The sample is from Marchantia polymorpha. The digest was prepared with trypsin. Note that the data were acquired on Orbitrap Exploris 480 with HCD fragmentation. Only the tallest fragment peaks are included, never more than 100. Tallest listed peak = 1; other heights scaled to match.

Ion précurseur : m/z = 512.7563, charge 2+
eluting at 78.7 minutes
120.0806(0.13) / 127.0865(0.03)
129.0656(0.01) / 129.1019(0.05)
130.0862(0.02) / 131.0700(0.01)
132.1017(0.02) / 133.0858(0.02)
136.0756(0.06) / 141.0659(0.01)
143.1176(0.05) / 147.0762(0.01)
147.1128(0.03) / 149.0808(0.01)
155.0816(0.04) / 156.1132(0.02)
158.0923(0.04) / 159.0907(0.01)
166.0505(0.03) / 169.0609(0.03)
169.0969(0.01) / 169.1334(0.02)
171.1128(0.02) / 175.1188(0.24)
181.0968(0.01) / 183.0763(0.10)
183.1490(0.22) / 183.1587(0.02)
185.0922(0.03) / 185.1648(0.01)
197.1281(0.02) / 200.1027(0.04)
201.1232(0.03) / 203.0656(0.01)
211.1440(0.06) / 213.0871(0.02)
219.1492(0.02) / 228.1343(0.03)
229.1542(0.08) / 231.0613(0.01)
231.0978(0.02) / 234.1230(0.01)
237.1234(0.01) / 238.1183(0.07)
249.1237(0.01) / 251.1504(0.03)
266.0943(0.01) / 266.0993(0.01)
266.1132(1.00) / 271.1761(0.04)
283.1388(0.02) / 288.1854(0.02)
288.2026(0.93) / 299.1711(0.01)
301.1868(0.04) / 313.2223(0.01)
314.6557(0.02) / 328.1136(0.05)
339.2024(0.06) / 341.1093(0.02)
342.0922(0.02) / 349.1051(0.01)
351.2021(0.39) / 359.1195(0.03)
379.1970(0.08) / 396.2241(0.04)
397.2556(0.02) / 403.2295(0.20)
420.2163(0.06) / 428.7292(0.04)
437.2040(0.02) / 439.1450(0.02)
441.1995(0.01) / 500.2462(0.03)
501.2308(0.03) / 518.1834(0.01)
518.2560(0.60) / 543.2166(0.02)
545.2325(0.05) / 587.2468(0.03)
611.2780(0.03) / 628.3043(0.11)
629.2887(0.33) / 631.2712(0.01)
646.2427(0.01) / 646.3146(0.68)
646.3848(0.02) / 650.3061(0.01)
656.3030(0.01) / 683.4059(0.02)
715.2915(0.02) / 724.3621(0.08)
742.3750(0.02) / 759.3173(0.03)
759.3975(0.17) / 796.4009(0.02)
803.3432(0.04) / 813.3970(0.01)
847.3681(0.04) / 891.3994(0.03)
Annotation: 175.1188 y1 +R, 288.2026 y2 +L, 403.2295 y3 +D, 518.2560 y4 +D, 646.3146 y5 +Q, 759.3975 y6 +L, 428.7292 y7(2+) +P, 169.0609 b2 +[Gln->pyro-Glu]-QG, 266.1132 b3 +P, 379.1970 b4 +L, 158.0923 y1-NH3, 271.1761 y2-NH3, 500.2462 y4-H2O, 501.2308 y4-NH3, 628.3043 y5-H2O, 629.2887 y5-NH3, 314.6557 y5-H2O(2+), 742.3750 y6-NH3, 420.2163 y7-NH3(2+), 141.0659 a2, 238.1183 a3, 351.2021 a4, 127.0865 int GP-CO, 155.0816 int GP, 183.1490 int PL-CO, 203.0656 int DD-CO, 211.1440 int PL, 231.0613 int DD, 339.2024 int PLQ, 359.1195 int QDD, 396.2241 int GPLQ
What it could be:
1) [Gln->pyro-Glu]-QGPLQDDLR - 99%
Mods: cyclisation to pyroglutamate on the N-terminus | Calculated mass: 1023.4985 Da | Precursor error: -0.5 ppm | Matched intensity: 76% | Bond coverage: 7 of 8 | Precursor neutral mass: 1023.498 Da | Order taken from the database: Q1-G2